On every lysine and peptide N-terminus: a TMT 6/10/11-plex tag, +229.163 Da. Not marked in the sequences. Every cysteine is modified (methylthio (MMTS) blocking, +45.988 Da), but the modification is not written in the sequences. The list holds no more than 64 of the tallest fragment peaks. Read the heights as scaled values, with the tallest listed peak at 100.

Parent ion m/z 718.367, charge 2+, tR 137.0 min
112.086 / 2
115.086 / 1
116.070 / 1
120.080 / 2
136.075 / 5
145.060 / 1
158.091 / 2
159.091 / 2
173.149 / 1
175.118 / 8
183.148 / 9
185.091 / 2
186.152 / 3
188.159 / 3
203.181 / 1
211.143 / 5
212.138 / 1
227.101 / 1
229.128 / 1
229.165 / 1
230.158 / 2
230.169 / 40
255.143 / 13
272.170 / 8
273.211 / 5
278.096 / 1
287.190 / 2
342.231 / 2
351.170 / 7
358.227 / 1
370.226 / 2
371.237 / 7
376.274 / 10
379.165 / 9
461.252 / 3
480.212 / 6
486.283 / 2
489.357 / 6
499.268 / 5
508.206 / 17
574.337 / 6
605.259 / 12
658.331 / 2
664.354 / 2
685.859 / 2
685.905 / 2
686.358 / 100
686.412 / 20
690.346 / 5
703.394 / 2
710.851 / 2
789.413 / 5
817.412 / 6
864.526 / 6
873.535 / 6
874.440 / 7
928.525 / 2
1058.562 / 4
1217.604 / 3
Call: CEPIVM(+15.99)TVPR, probability 99%
Modifications: oxidation on M6
Molecular formula: C58[13C]4H107N14[15N]O17S3
Theoretical neutral mass: 1434.7236 Da
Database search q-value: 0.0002
Neutral mass: 1434.719 Da
Order not fixed by the main ion series: I4-V5, M6-T7
Peak annotations: 112.086 = immonium R-NH3, 158.091 = y1-NH3, 175.118 = y1, 230.169 = cleaved tag, 255.143 = y2-NH3, 272.170 = y2, 351.170 = a1, 371.237 = y3, 379.165 = b1, 480.212 = a2, 508.206 = b2, 605.259 = b3, 789.413 = a5, 817.412 = b5, 864.526 = y8-CH4SO, 928.525 = y8

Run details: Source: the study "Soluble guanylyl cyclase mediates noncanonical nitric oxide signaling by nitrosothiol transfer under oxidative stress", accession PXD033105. Species in the dataset: Mus musculus and Rattus norvegicus. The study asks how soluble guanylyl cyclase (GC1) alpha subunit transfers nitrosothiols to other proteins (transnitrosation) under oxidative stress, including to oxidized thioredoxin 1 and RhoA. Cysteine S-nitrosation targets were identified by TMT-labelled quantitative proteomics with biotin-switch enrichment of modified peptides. Proteins were cut into peptides with trypsin. Which instrument? Q Exactive HF.